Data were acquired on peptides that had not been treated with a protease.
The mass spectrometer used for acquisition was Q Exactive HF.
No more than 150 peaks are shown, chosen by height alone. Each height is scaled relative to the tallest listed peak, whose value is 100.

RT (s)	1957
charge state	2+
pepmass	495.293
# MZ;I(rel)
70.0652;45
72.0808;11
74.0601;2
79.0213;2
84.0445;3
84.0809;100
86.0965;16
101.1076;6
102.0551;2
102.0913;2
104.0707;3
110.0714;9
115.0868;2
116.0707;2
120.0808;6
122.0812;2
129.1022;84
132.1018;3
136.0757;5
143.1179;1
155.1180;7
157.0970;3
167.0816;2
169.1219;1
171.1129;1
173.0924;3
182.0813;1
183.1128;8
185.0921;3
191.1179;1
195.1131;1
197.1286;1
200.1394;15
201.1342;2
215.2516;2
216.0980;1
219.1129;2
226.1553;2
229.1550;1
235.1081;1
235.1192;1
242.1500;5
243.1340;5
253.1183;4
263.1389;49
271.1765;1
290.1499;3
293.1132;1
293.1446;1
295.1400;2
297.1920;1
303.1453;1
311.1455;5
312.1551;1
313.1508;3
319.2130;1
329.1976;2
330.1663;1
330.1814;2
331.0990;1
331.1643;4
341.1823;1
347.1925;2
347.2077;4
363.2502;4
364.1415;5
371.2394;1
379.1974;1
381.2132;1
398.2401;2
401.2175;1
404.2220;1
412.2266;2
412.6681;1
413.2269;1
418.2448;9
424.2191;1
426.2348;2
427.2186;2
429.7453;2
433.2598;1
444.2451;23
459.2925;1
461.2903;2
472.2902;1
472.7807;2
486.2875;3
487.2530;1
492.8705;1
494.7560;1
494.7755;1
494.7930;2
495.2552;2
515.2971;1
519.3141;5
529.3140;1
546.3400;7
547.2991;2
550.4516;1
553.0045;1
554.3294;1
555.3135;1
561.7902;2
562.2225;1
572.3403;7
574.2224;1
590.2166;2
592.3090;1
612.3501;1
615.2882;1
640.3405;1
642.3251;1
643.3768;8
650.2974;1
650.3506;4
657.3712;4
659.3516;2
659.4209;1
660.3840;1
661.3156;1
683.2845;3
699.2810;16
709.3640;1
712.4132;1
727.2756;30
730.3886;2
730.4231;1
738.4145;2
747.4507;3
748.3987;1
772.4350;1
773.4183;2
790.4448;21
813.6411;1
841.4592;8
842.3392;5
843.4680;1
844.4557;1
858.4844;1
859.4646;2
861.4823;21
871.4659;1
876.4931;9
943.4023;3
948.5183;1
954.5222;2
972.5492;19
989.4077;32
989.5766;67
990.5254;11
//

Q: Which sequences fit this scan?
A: KAFAKPSQL (0.99)

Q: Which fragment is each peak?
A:
  70.0652 P immonium
  84.0445 Q-17 immonium
  84.0809 K-17 immonium
  86.0965 L/I immonium
  101.1076 a1
  120.0808 F immonium
  132.1018 y1
  183.1128 b2-17
  200.1394 b2
  242.1500 y2-18
  243.1340 y2-17
  290.1499 int. AFA
  295.1400 int. PSQ-18
  297.1920 int. AKP
  313.1508 int. PSQ
  319.2130 a3
  329.1976 b3-18
  330.1663 y3-17
  330.1814 b3-17
  347.1925 y3
  347.2077 b3
  401.2175 b4-17
  418.2448 b4
  426.2348 y4-18
  427.2186 y4-17
  429.7453 b8(2+)
  444.2451 y4
  486.2875 prec-18(2+)
  529.3140 b5-17
  546.3400 b5
  554.3294 y5-18
  555.3135 y5-17
  572.3403 y5
  643.3768 y6
  712.4132 b7-18
  730.4231 b7
  772.4350 y7-18
  773.4183 y7-17
  790.4448 y7
  841.4592 b8-17
  843.4680 y8-18
  844.4557 y8-17
  858.4844 b8
  861.4823 y8
  989.5766 prec

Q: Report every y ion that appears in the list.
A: y1, y3, y4, y5, y6, y7 and y8.

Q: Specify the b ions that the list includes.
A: b2, b3, b4, b5, b7 and b8.